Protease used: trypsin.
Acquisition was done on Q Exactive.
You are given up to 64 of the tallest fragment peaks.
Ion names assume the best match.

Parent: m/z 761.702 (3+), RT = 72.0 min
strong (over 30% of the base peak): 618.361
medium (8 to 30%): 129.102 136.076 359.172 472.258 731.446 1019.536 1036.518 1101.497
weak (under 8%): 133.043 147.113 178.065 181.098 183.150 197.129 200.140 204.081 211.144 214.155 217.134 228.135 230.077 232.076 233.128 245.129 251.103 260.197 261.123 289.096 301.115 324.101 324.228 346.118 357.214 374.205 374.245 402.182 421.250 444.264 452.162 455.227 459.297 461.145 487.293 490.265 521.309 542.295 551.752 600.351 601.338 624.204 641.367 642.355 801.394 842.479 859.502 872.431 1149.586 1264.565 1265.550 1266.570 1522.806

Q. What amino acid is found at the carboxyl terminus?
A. Lysine, K.

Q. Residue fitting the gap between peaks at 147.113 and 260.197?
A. Taking the difference yields 113.084, in agreement with leucine or isoleucine (L/I), residue mass 113.084.

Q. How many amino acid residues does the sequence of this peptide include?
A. Peptide length = 19 residues.

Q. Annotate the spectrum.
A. 129.102: y1-H2O, 133.043: imm. C(cam), 136.076: imm. Y, 147.113: y1, 183.150: int IP-CO, 200.140: b2, 204.081: int C(cam)A-CO, 211.144: int IP, 217.134: int PF-CO, 228.135: int LN, 230.077: int ND, 232.076: int C(cam)A, 245.129: int PF, 260.197: y2, 289.096: int C(cam)Q, 301.115: int AND, 324.101: int YC(cam), 346.118: int C(cam)AN, 357.214: y3-NH3, 359.172: int PFN, 374.245: y3, 402.182: int C(cam)QI, 452.162: int YC(cam)Q, 461.145: int C(cam)AND, 472.258: int IPFN, 521.309: y4, 542.295: b5, 601.338: y5-NH3, 618.361: y5, 641.367: b6, 731.446: y6, 801.394: b7, 842.479: y7-NH3, 859.502: y7, 872.431: b8, 1019.536: y8, 1101.497: b10, 1264.565: b11

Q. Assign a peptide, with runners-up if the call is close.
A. AKLNDVC(cam)ANDYC(cam)QIPFNLK
P(correct): 0.99